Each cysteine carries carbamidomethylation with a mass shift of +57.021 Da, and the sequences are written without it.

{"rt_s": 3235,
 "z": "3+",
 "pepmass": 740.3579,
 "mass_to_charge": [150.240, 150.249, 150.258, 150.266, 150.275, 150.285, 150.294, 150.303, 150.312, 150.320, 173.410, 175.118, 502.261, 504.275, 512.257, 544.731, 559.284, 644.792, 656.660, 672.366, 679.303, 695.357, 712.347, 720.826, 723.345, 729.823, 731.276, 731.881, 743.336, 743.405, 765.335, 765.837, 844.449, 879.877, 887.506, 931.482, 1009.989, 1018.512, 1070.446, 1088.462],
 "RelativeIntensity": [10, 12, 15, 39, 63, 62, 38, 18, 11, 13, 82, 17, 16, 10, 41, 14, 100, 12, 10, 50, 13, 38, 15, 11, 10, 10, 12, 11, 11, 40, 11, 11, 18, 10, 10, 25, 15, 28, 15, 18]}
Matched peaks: 175.118 y1 +R | 502.261 y4 +TPE | 559.284 y5 +G | 672.366 y6 +L | 743.405 y7 +A | 844.449 y8 +T | 931.482 y9 +S | 1018.512 y10 +S | 1009.989 y20^2 | 1088.462 b11 | 544.731 b11^2 | 644.792 b13^2 +LS | 1070.446 b11-H2O | 679.303 b14-H2O^2 | 729.823 b15-H2O^2 | 765.335 b16-H2O^2 | 765.837 b16-NH3^2
What it could be:
* AEEGGRQSGESLSSTALGTPER (confidence 90%)
Modified residues: none; Explained intensity: 43%; Cleavages seen: 10 of 21; Species: Homo sapiens; Measured neutral mass: 2218.052 Da

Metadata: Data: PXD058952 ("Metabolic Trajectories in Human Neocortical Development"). Sample from Homo sapiens. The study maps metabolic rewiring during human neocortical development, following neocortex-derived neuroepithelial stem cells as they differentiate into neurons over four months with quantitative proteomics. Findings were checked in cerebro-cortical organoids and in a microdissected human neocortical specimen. Digestion of the proteins employed trypsin. Mass spectrometer: Orbitrap Fusion. Fragmentation method: HCD.